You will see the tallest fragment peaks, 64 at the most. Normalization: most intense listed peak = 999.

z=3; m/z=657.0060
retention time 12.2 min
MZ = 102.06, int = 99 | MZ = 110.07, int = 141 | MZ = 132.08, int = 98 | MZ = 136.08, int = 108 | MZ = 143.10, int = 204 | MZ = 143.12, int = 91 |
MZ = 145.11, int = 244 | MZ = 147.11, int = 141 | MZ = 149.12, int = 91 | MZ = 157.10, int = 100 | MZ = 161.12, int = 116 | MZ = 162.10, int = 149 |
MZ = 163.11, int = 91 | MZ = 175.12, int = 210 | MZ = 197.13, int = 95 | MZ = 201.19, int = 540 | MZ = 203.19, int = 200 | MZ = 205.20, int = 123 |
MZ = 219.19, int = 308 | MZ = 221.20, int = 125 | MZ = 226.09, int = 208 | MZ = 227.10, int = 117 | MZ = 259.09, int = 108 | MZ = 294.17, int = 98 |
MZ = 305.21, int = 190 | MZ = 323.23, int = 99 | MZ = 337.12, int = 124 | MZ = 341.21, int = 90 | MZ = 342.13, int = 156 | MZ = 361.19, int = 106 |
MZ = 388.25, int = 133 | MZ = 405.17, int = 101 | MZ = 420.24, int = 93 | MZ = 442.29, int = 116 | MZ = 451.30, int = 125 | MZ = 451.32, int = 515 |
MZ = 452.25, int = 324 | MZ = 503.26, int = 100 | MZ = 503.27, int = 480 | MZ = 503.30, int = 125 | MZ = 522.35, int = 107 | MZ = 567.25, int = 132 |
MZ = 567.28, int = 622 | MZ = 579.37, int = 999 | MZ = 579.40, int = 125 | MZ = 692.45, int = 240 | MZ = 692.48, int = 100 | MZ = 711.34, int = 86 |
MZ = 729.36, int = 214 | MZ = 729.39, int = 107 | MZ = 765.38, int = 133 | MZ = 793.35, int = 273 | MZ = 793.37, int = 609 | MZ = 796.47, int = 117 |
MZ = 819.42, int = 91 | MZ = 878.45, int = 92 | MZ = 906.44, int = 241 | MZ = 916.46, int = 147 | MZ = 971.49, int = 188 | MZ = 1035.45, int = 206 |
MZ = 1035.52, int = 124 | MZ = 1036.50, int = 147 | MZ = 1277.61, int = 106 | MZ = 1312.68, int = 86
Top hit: [iTRAQ8plex]-M[Oxidation]DPELENQIGAK[iTRAQ8plex] - 99%
Modifications: an iTRAQ 8-plex tag on the N-terminus, oxidation on M1 and an iTRAQ 8-plex tag on K12 | Chemical formula: C70[13C]14H141N21[15N]2O28S | Error: -24.6 ppm | Bond coverage: 7 of 11 | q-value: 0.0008 | Protein: Formate dehydrogenase, mitochondrial (Ahy_A05g022553, A0A444Z225) | Organism: Arachis hypogaea | Observed mass: 1967.996 Da
What each peak is:
MZ = 102.06, int = 99, annotation = ? | MZ = 110.07, int = 141, annotation = ? | MZ = 132.08, int = 98, annotation = ? | MZ = 136.08, int = 108, annotation = ? | MZ = 143.10, int = 204, annotation = ? | MZ = 143.12, int = 91, annotation = ? |
MZ = 145.11, int = 244, annotation = ? | MZ = 147.11, int = 141, annotation = ? | MZ = 149.12, int = 91, annotation = ? | MZ = 157.10, int = 100, annotation = ? | MZ = 161.12, int = 116, annotation = ? | MZ = 162.10, int = 149, annotation = ? |
MZ = 163.11, int = 91, annotation = ? | MZ = 175.12, int = 210, annotation = ? | MZ = 197.13, int = 95, annotation = ? | MZ = 201.19, int = 540, annotation = ? | MZ = 203.19, int = 200, annotation = ? | MZ = 205.20, int = 123, annotation = ? |
MZ = 219.19, int = 308, annotation = ? | MZ = 221.20, int = 125, annotation = ? | MZ = 226.09, int = 208, annotation = ? | MZ = 227.10, int = 117, annotation = ? | MZ = 259.09, int = 108, annotation = ? | MZ = 294.17, int = 98, annotation = ? |
MZ = 305.21, int = 190, annotation = tag ion | MZ = 323.23, int = 99, annotation = ? | MZ = 337.12, int = 124, annotation = ? | MZ = 341.21, int = 90, annotation = ? | MZ = 342.13, int = 156, annotation = ? | MZ = 361.19, int = 106, annotation = ? |
MZ = 388.25, int = 133, annotation = ? | MZ = 405.17, int = 101, annotation = ? | MZ = 420.24, int = 93, annotation = ? | MZ = 442.29, int = 116, annotation = ? | MZ = 451.30, int = 125, annotation = ? | MZ = 451.32, int = 515, annotation = y1 |
MZ = 452.25, int = 324, annotation = b1 | MZ = 503.26, int = 100, annotation = ? | MZ = 503.27, int = 480, annotation = b2-CH4SO | MZ = 503.30, int = 125, annotation = ? | MZ = 522.35, int = 107, annotation = y2 | MZ = 567.25, int = 132, annotation = ? |
MZ = 567.28, int = 622, annotation = b2 | MZ = 579.37, int = 999, annotation = y3 | MZ = 579.40, int = 125, annotation = ? | MZ = 692.45, int = 240, annotation = y4 | MZ = 692.48, int = 100, annotation = ? | MZ = 711.34, int = 86, annotation = ? |
MZ = 729.36, int = 214, annotation = ? | MZ = 729.39, int = 107, annotation = ? | MZ = 765.38, int = 133, annotation = ? | MZ = 793.35, int = 273, annotation = ? | MZ = 793.37, int = 609, annotation = b4 | MZ = 796.47, int = 117, annotation = ? |
MZ = 819.42, int = 91, annotation = ? | MZ = 878.45, int = 92, annotation = ? | MZ = 906.44, int = 241, annotation = ? | MZ = 916.46, int = 147, annotation = ? | MZ = 971.49, int = 188, annotation = b6-CH4SO | MZ = 1035.45, int = 206, annotation = ? |
MZ = 1035.52, int = 124, annotation = ? | MZ = 1036.50, int = 147, annotation = ? | MZ = 1277.61, int = 106, annotation = b8 | MZ = 1312.68, int = 86, annotation = ?

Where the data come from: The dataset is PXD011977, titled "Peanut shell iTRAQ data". Species of origin: Arachis hypogaea. Experimental condition: run type: fraction series; material: shell; extract: high-pH reversed-phase peptide fraction; itraq channels: mixed treatment conditions. Protease for the digest: trypsin. Source instrument: TripleTOF 5600.